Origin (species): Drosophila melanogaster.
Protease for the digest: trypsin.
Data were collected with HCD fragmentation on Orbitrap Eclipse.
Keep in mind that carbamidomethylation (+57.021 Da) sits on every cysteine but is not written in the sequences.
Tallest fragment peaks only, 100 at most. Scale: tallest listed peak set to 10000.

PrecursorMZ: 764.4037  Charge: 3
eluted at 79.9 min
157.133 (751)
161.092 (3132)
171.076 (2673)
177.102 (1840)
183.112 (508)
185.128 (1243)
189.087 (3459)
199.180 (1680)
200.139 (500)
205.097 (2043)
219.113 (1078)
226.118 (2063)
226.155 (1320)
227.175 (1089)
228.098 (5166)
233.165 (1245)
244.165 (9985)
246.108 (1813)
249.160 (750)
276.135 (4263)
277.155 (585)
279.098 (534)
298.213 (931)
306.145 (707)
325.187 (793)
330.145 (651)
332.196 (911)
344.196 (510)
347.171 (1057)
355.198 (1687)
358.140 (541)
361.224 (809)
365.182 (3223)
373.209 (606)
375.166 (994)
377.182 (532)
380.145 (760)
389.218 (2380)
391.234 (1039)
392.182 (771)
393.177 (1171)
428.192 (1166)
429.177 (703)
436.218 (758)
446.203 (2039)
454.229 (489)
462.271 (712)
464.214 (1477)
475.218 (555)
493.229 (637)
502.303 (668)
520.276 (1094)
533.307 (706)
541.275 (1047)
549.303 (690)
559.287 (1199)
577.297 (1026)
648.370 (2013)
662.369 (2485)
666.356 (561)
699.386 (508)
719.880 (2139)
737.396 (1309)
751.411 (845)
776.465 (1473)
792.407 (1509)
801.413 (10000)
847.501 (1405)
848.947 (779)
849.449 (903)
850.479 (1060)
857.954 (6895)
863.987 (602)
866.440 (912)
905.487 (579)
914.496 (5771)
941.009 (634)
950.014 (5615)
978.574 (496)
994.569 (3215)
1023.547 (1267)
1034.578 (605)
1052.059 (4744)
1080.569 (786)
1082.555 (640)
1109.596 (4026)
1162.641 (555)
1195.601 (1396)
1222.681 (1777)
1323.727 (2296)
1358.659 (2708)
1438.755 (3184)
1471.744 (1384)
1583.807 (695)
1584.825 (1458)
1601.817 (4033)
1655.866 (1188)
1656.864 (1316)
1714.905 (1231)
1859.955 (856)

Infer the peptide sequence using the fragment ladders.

The precursor at m/z 764.4037 with charge 3+ has a neutral mass of 2290.189 Da.

y ladder, read from the C-terminal end, beginning with water plus a proton (19.018):
y2 244.165: +225.147 = a gap, perhaps K + P
y3 373.209: +129.044 = E
y4 520.276: +147.067 = F
y5 648.370: +128.094 = K
y6 776.465: +128.095 = K
y7 847.501: +71.036 = A
y8 994.569: +147.068 = F
y9 1109.596: +115.027 = D
y10 1222.681: +113.085 = L/I
y11 1323.727: +101.046 = T
y12 1438.755: +115.028 = D
y13 1601.817: +163.062 = Y
y14 1714.905: +113.088 = L/I
Mass difference, last y ion to MH+: 576.29 = unidentified residues

The b ladder begins at 1.007 (a proton) and is read from the N-terminus:
b2 189.087: +188.080 = a gap, perhaps G + M, or S + T
b3 246.108: +57.021 = G
b4 393.177: +147.069 = F
b5 464.214: +71.037 = A
b6 577.297: +113.083 = L/I

From these steps alone: [188.080]GFALLYDTLDFAKKFE[225.147]. L stands for leucine or isoleucine, which have the same mass.

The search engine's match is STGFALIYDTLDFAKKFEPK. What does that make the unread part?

Gap 188.080 -> ST (188.080)
Gap 225.147 -> PK (225.148)
Total: 2290.189 Da calculated, 2290.189 Da from the precursor.

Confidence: secure
Marked peaks: internal AL-CO = 157.133, a2 = 161.092, b2-H2O = 171.076, internal GF-CO = 177.102, internal AL = 185.128, b2 = 189.087, internal LI-CO = 199.180, internal AK = 200.139, internal GF = 205.097, internal FA = 219.113, y2-H2O = 226.155, internal LI = 227.175, b3-H2O = 228.098, y2 = 244.165, b3 = 246.108, internal IY-CO = 249.160, internal GFA = 276.135, internal IY = 277.155, internal YD = 279.098, internal ALI = 298.213, internal TGF = 306.145, internal FAL = 332.196, y3-H2O = 355.198, a4 = 365.182, y3 = 373.209, b4-H2O = 375.166, internal TGFA = 377.182, internal YDT = 380.145, internal GFAL = 389.218, internal IYD = 392.182, b4 = 393.177, a5 = 436.218, b5-H2O = 446.203, b5 = 464.214, internal IYDT = 493.229, y4 = 520.276, internal KKFE = 533.307, a6 = 549.303, b6-H2O = 559.287, b6 = 577.297, y5 = 648.370, y11^2 = 662.369, y12^2 = 719.880, y6 = 776.465, y13-H2O^2 = 792.407, y13^2 = 801.413, y7 = 847.501, y14-H2O^2 = 848.947, y14-NH3^2 = 849.449, y14^2 = 857.954, y15-H2O^2 = 905.487, y15^2 = 914.496, y16-H2O^2 = 941.009, y16^2 = 950.014, y8 = 994.569, y17^2 = 1023.547, y18^2 = 1052.059, y9 = 1109.596, y10 = 1222.681, y11 = 1323.727, y12 = 1438.755, y13-H2O = 1583.807, y13 = 1601.817, y14 = 1714.905